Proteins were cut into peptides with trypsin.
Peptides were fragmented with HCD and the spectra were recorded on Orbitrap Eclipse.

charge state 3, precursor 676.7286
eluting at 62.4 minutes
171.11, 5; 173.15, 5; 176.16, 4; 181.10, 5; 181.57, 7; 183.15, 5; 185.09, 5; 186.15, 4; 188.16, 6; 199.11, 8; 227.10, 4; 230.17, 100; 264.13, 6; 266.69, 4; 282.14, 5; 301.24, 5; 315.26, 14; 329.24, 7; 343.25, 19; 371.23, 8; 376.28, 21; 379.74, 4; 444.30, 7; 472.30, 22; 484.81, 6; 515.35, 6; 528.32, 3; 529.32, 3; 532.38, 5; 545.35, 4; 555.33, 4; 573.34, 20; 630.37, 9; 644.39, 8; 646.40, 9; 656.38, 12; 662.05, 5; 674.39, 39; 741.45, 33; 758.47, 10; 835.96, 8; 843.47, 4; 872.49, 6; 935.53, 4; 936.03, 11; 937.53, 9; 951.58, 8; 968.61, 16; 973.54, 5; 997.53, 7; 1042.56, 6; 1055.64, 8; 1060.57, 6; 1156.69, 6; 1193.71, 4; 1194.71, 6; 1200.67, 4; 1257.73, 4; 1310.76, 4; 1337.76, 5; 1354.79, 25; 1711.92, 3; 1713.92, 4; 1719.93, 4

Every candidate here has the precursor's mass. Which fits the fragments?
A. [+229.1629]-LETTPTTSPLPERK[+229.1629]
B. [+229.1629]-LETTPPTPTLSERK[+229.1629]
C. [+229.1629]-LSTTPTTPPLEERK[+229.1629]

A, which is [+229.1629]-LETTPTTSPLPERK[+229.1629]. Compare the matched b and y ions: 20 for A, 10 for B and 5 for C.

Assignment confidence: 99%
Peak assignments:
internal TP-CO 171.11
internal TP-H2O 181.10
internal SP 185.09
internal TP 199.11
internal PE 227.10
tag ion 230.17
y2++ 266.69
a1 315.26
b1 343.25
y4-NH3++ 371.23
y1 376.28
y4++ 379.74
a2 444.30
b2 472.30
y6++ 484.81
y2-NH3 515.35
y7++ 528.32
y2 532.38
a3 545.35
b3-H2O 555.33
b3 573.34
y3-NH3 644.39
a4 646.40
b4-H2O 656.38
b4 674.39
y4-NH3 741.45
y4 758.47
y13++ 843.47
b6 872.49
y6-NH3 951.58
y6 968.61
b7 973.54
b8-H2O 1042.56
y7 1055.64
b8 1060.57
y8 1156.69
y9 1257.73
y10-NH3 1337.76
y10 1354.79